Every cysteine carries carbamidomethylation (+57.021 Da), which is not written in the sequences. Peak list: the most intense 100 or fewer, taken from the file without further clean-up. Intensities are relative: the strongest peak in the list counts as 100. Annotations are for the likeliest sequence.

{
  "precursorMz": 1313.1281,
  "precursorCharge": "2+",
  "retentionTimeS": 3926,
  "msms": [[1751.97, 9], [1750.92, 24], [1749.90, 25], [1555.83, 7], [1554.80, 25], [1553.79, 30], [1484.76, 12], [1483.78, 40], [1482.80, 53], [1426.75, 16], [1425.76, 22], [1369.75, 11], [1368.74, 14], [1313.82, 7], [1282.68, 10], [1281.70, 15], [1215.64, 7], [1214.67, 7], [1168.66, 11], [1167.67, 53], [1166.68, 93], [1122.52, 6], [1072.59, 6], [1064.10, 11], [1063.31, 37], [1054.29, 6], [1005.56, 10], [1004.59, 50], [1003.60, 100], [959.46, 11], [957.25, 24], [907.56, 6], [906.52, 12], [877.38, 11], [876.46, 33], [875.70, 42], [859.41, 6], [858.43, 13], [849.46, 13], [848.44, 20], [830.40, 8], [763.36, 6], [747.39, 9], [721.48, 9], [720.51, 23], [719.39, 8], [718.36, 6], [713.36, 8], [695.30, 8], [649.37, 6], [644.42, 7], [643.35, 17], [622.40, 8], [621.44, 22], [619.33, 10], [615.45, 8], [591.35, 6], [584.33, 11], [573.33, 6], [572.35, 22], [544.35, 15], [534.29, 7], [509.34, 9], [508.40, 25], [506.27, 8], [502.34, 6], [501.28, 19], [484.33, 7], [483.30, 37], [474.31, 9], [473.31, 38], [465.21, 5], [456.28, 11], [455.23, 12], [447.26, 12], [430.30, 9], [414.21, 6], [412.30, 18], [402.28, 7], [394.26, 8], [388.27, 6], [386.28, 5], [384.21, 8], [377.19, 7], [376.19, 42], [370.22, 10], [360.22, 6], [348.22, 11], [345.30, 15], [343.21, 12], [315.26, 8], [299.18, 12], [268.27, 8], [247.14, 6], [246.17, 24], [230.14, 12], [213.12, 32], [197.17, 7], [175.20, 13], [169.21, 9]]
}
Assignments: y1 (175.20), y3 (345.30), y4 (508.40), y5 (621.44), y6 (720.51), y8 (906.52), y9 (1003.60), y10 (1166.68), y11 (1281.70), y12 (1368.74), y13 (1425.76), y14 (1482.80), y15 (1553.79), y17 (1749.90), y17++ (875.70), y18++ (957.25), y20++ (1063.31), b5 (388.27), b6 (501.28), b8 (713.36), b11 (1072.59), b5-H2O (370.22), b6-H2O (483.30), b8-H2O (695.30), b9-H2O (858.43), a5 (360.22), a6 (473.31), a9 (848.44), y2 or a3 (246.17), b6 isotope (502.34), y4 isotope (509.34), y5 isotope (622.40), y6 isotope (721.48), y8 isotope (907.56), y9 isotope (1004.59), y10 isotope (1167.67), y11 isotope (1282.68), y12 isotope (1369.75), y13 isotope (1426.75), y14 isotope (1483.78), y15 isotope (1554.80), y17 isotope (1750.92)
Interpretation: ASN[+0.9840]GGLPDYPVAGGSDYPGEVLYVAR 90%
Molecular formula: C117H173N29O40; Calculated mass: 2624.2395 Da; Bonds covered: 17 of 25; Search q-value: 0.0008; Organism: Exaiptasia diaphana

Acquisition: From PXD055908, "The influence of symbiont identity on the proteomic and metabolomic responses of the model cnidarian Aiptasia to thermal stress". The sample material stems from Exaiptasia diaphana. Recorded for this sample: material: host tissue fraction (symbionts removed). Proteolysis: trypsin. The mass spectrometer used was Orbitrap Fusion Lumos, with HCD as the fragmentation method. Fragment tolerance: 0.5 m/z.